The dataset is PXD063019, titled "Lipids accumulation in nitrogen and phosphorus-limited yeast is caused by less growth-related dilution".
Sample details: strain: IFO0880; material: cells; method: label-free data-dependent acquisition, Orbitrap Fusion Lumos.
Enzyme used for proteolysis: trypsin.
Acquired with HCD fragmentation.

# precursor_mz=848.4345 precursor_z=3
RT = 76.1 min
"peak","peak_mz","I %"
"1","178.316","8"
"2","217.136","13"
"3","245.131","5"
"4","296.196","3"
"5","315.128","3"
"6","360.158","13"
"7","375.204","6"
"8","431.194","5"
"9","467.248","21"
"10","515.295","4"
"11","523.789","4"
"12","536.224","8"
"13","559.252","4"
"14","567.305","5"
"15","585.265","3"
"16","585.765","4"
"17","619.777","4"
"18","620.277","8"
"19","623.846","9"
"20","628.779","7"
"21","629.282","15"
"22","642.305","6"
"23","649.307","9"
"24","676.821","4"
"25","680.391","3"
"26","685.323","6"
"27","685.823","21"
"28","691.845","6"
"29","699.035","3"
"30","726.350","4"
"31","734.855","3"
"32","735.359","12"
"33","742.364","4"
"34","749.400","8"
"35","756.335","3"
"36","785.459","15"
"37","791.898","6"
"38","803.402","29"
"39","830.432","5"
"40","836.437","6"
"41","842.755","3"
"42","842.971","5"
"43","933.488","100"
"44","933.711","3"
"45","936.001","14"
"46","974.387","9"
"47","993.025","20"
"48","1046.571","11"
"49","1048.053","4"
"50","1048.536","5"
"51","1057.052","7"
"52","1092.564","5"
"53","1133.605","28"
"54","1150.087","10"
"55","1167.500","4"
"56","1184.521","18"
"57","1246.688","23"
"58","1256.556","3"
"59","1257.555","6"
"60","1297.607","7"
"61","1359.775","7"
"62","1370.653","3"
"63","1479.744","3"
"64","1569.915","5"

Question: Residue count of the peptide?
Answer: Length: 24 residues.

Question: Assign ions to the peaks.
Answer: 933.488 (y9), 1133.605 (y11), 1246.688 (y12), 467.248 (y9^2+), 993.025 (y19^2+), 1184.521 (b11), 785.459 (y15^2+), 936.001 (y18^2+), 360.158 (b3), 217.136 (a2), 1046.571 (y10), 1150.087 (y22^2+), 974.387 (b9), 623.846 (y12^2+), 749.400 (y7), 1359.775 (y13), 1057.052 (y20^2+), 1297.607 (b12), 836.437 (y8), 375.204 (y7^2+), 245.131 (b2), 567.305 (y11^2+), 1569.915 (y15), 1048.536 (y20-NH3^2+), 842.971 (y16^2+), 431.194 (b4), 1092.564 (y21^2+), 559.252 (b5), 1167.500 (b11-NH3), 515.295 (y5), 523.789 (y10^2+), 1048.053 (y20-H2O^2+), 680.391 (y13^2+), 842.755 (p-NH3^3+), 315.128 (internal DAQ)

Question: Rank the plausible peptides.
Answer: MLDAQNGEDPLILSLPSPHSGPVR, probability 99%

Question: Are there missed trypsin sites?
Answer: It has none.

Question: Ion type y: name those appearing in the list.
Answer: y5, y7, y8, y9, y10, y11, y12, y13, y15, y16, y18, y19, y20, y21 and y22.

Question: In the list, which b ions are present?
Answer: b2, b3, b4, b5, b9, b11 and b12.